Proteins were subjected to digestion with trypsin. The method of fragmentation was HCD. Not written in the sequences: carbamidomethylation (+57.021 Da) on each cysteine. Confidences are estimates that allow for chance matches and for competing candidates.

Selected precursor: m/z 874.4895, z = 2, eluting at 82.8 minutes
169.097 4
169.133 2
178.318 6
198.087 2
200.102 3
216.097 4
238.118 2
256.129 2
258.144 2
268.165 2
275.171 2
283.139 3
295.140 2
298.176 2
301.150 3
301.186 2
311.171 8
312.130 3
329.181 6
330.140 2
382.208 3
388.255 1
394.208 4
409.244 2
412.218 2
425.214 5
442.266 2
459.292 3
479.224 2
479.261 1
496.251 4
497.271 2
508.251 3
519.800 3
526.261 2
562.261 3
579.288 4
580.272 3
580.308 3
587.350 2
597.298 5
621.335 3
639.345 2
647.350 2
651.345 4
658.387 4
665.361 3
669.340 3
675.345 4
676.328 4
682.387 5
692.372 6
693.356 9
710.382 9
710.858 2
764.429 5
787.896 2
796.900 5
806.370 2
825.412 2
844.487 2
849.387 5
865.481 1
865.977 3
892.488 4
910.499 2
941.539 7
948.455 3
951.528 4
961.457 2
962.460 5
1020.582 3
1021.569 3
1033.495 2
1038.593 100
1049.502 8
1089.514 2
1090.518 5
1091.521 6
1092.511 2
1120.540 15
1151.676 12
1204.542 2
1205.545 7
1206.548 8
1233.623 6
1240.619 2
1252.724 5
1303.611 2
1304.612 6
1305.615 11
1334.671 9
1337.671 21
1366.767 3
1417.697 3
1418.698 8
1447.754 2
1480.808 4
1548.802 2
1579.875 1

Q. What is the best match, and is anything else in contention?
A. APVNNTLPPSVAQALQK
Conf.: near certain
Alternatives: none found

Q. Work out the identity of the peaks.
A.
169.097	b2
198.087	int. NT-H2O
200.102	int. AQ
216.097	int. NT
258.144	y2-NH3
268.165	b3
275.171	y2
311.171	int. PVN
312.130	int. NNT-H2O
329.181	int. NTL
330.140	int. NNT
382.208	b4
388.255	y3
409.244	int. TLPP
425.214	int. PVNN
442.266	y4-NH3
459.292	y4
479.224	b5-NH3
496.251	b5
519.800	y10(2+)
526.261	int. PVNNT
579.288	b6-H2O
580.272	b6-NH3
580.308	int. PPSVAQ
587.350	y5
597.298	b6
639.345	int. PVNNTL
658.387	y6
682.387	a7
692.372	b7-H2O
693.356	b7-NH3
710.382	b7
844.487	y8
865.481	p-H2O(2+)
865.977	p-NH3(2+)
941.539	y9
1020.582	y10-H2O
1021.569	y10-NH3
1038.593	y10
1151.676	y11
1252.724	y12
1366.767	y13
1480.808	y14
1579.875	y15

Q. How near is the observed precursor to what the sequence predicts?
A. m/z calculated: 874.4887. Resulting error: +0.9 ppm.

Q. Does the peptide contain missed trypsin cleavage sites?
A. Zero missed sites.

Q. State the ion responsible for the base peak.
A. The peak at m/z 1038.593 belongs to y10, i.e. the last 10 residues (PPSVAQALQK), charge 1+.

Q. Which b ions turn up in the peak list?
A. b2, b3, b4, b5, b6 and b7.